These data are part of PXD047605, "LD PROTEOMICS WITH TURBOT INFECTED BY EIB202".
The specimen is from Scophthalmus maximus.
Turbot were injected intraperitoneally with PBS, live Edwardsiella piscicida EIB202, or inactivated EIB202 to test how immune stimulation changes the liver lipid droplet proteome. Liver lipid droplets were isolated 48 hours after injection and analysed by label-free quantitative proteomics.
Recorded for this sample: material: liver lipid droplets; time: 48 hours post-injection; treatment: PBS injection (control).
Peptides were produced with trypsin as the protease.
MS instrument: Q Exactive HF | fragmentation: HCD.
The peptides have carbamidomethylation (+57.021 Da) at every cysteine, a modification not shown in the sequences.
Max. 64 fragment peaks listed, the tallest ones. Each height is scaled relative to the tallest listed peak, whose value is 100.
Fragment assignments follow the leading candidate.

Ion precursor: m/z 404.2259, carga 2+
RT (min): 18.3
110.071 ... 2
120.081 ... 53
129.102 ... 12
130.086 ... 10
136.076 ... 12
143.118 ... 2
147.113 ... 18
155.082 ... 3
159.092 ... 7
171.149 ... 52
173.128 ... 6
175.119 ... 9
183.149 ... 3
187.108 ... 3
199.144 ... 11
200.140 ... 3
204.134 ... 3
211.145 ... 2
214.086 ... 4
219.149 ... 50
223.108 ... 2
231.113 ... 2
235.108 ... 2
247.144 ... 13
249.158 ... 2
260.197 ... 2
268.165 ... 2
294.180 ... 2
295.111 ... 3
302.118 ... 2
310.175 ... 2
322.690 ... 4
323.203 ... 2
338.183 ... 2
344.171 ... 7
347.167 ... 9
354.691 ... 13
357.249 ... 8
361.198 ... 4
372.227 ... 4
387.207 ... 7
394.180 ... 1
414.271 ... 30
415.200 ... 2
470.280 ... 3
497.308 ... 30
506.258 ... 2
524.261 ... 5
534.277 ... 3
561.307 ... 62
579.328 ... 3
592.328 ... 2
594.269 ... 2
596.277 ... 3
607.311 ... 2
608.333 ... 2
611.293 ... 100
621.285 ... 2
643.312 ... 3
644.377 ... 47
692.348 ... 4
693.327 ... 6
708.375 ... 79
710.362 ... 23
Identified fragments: {"120.081": "immonium F", "129.102": "y1-H2O", "130.086": "y1-NH3", "147.113": "y1", "155.082": "internal GP", "183.149": "internal PL-CO", "211.145": "internal PL", "219.149": "a2", "247.144": "b2", "260.197": "y2", "268.165": "internal GPL", "295.111": "internal FM[Oxidation]", "302.118": "internal M[Oxidation]GP", "322.690": "y6-CH4SO^2", "354.691": "y6^2", "357.249": "y3", "372.227": "precursor-CH4SO^2", "394.180": "b3", "414.271": "y4", "415.200": "internal M[Oxidation]GPL", "497.308": "y5-CH4SO", "561.307": "y5", "644.377": "y6-CH4SO", "708.375": "y6"}
Ranking: {"VFM[Oxidation]GPLK": 0.99}
Modifications: oxidation on M3
Calculated monoisotopic mass: 806.4360 Da
Error: +1.5 ppm
Explained intensity: 59%
Order not shown by the fragments: none